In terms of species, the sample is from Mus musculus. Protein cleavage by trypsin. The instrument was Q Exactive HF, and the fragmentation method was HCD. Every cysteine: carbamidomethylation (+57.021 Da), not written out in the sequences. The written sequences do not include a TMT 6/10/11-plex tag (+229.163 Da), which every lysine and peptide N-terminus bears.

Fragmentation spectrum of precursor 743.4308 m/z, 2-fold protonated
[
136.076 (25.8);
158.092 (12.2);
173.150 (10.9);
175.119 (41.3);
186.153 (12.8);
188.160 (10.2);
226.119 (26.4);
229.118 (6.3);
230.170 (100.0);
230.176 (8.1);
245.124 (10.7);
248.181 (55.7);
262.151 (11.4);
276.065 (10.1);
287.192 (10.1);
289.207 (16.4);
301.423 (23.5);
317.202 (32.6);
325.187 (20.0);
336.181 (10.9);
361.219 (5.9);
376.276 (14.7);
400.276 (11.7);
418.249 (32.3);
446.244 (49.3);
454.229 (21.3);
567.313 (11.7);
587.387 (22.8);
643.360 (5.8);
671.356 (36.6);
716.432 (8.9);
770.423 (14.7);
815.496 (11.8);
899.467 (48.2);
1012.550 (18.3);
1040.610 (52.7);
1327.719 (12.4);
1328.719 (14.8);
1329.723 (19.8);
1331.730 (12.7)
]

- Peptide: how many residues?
  The peptide is 11 residues long.

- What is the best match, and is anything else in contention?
  SEPQVEIIVSR (99%)

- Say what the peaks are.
  158.092 y1-NH3, 175.119 y1, 226.119 internal PQ, 229.118 internal VE, 230.170 tag ion, 245.124 y2-NH3, 262.151 y2, 289.207 a1, 317.202 b1, 325.187 internal PQV, 361.219 y3, 418.249 a2, 446.244 b2, 454.229 internal EPQV, 567.313 internal PQVEI, 587.387 y5, 643.360 a4, 671.356 b4, 716.432 y6, 770.423 b5, 815.496 y7, 899.467 b6, 1012.550 b7, 1040.610 y9

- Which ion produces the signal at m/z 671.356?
  The peak at m/z 671.356 is b4: the first 4 residues (SEPQ), charge 1+.